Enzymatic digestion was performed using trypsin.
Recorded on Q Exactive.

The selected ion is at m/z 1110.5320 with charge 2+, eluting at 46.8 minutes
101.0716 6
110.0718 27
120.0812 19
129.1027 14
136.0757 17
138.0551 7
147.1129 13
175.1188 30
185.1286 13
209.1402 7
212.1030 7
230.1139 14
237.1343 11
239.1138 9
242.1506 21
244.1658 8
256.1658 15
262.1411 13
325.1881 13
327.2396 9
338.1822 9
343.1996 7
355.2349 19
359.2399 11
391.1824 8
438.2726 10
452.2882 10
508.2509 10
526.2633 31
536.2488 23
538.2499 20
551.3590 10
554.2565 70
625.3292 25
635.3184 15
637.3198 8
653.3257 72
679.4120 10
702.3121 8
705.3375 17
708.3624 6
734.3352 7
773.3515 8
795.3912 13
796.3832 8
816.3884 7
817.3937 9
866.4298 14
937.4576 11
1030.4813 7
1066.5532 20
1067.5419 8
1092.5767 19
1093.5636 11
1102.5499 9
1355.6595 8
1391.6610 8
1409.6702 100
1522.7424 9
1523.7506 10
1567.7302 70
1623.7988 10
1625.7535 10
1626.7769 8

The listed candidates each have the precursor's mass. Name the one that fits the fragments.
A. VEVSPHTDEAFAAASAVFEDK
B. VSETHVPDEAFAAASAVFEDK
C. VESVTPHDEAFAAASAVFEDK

B, i.e. VSETHVPDEAFAAASAVFEDK.

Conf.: high, 99%
Ion assignments: 110.0718: imm. H, 120.0812: imm. F, 129.1027: y1-H2O, 147.1129: y1, 212.1030: internal AAS-H2O, 230.1139: internal AAS, 262.1411: y2, 338.1822: internal THV, 391.1824: y3, 526.2633: a5, 536.2488: b5-H2O, 538.2499: y4, 554.2565: b5, 625.3292: a6, 635.3184: b6-H2O, 637.3198: y5, 653.3257: b6, 708.3624: y6, 795.3912: y7, 866.4298: y8, 937.4576: y9, 1355.6595: y13, 1567.7302: y15